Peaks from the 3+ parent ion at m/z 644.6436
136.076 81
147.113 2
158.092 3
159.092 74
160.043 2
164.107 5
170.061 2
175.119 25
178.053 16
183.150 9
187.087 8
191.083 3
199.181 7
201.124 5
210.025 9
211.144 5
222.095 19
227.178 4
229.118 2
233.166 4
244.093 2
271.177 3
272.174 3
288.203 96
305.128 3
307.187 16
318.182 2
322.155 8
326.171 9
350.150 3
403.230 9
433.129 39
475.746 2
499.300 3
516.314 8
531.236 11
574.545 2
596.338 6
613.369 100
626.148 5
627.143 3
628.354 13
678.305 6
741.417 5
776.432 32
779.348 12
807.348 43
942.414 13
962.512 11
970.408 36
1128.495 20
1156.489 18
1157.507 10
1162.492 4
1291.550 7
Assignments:
  175.119 y1
  288.203 y2
  403.230 y3
  516.314 y4
  613.369 y5
  307.187 y5^2
  776.432 y6
  962.512 y7
  531.236 b4
  678.305 b5
  807.348 b6
  970.408 b7
  1156.489 b8
  158.092 y1-NH3
  271.177 y2-NH3
  596.338 y5-NH3
  779.348 a6
  942.414 a7
  1128.495 a8
  183.150 int(PL-CO)
  201.124 int(LD-CO)
  211.144 int(PL)
  229.118 int(LD)
  244.093 int(NE)
  322.155 int(YW-CO)
  326.171 int(PLD)
  350.150 int(YW)
  136.076 immonium Y
  159.092 immonium W
Leading candidate: MRNEFEYWYPLDLR
Probability: 0.99
Could also be: -
Elemental formula: C90H126N22O24S
Calculated monoisotopic mass: 1930.9036 Da
Precursor mass error: +2.8 ppm
Intensity explained: 78%
Backbone bonds with an ion: 10 of 13
Residues whose order the peaks leave open: M1-E4

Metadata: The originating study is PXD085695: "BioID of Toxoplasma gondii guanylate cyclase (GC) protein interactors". The sample under study is from Toxoplasma gondii RH. Sample conditions: strain: RH; material: tachyzoites (purified from human foreskin fibroblasts); treatment: biotin 160 µM; time: 18 h; medium: D10 medium on human foreskin fibroblasts; extract: streptavidin pull-down of biotinylated proteins, on-bead trypsin digest. The peptides result from digestion with trypsin. Spectra were acquired on Q Exactive.